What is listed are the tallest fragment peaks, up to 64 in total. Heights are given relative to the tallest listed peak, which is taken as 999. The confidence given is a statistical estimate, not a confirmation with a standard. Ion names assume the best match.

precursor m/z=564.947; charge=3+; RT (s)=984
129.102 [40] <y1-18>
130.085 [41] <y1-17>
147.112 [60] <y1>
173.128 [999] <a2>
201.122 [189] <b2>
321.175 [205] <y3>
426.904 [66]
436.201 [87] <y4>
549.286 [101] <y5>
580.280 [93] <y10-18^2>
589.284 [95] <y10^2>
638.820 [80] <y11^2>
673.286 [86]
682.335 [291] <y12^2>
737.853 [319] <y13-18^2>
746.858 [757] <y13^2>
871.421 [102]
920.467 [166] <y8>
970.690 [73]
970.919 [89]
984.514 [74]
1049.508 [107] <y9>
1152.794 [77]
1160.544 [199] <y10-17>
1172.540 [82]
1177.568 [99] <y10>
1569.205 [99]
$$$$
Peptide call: SIESVQENKEIDSSK, 99%
Mods: none
Matched intensity: 84%
Bond coverage: 10 of 14
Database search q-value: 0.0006

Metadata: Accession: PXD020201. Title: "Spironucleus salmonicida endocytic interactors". Source species: Spironucleus salmonicida. Sample conditions: extract: native anti-HA co-immunoprecipitation eluate. enzyme=trypsin. Data were collected on Orbitrap Fusion Lumos.